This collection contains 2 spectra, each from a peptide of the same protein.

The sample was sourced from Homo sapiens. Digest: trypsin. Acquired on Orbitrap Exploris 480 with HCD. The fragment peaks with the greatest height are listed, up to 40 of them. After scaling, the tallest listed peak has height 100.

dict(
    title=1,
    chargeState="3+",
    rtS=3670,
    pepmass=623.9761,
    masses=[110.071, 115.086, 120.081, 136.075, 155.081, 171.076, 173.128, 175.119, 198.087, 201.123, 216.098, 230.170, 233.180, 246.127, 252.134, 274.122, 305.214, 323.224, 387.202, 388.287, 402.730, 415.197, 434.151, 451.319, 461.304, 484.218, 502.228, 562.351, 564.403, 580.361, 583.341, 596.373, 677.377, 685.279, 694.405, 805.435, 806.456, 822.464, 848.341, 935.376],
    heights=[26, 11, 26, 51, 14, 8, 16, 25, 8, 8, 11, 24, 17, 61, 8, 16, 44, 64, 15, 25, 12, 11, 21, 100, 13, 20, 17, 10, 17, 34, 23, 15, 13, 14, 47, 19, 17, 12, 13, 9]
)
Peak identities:
- 451.319: y1 +K[TMTpro]
- 580.361: y2 +E
- 694.405: y3 +N
- 822.464: y4 +Q
- 274.122: b2 +C[Carbamidomethyl]I
- 434.151: b3 +C[Carbamidomethyl]
- 685.279: b6 +PPG
- 848.341: b7 +Y
- 935.376: b8 +S
- 562.351: y2-H2O
- 677.377: y3-NH3
- 805.435: y4-NH3
- 402.730: y4-H2O(2+)
- 246.127: a2
- 155.081: internal PG
- 173.128: internal SL-CO
- 201.123: internal SL
- 252.134: internal PPG
- 415.197: internal PPGY
- 502.228: internal PPGYS
- 136.075: Imm-Y
- 305.214: cleaved tag
Putative peptide: C[Carbamidomethyl]IC[Carbamidomethyl]PPGYSLQNEK[TMTpro] (high)

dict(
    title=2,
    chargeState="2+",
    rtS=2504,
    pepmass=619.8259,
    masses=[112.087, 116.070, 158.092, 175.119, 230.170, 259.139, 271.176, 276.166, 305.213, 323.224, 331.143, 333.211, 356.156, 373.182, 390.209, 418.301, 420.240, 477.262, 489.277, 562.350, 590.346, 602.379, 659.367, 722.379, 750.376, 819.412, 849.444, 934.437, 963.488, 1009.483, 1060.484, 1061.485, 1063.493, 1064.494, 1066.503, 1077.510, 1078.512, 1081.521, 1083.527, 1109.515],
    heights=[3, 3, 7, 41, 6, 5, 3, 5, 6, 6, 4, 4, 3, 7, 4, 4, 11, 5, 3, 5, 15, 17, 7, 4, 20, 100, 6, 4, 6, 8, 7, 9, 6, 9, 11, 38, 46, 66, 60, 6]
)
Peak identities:
- 175.119: y1 +R
- 276.166: y2 +T
- 390.209: y3 +N
- 489.277: y4 +V
- 819.412: y7 +GLC[Carbamidomethyl]
- 420.240: b1 +[TMTpro]-N[Deamidated]
- 477.262: b2 +G
- 590.346: b3 +L
- 750.376: b4 +C[Carbamidomethyl]
- 849.444: b5 +V
- 963.488: b6 +N
- 158.092: y1-NH3
- 259.139: y2-NH3
- 373.182: y3-NH3
- 562.350: a3
- 722.379: a4
- 331.143: internal GLC[Carbamidomethyl]
- 112.087: Imm-R-NH3
- 305.213: cleaved tag
Putative peptide: [TMTpro]-N[Deamidated]GLC[Carbamidomethyl]VNTR (high)

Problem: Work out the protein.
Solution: Fibrillin-1 (FBN1, P35555).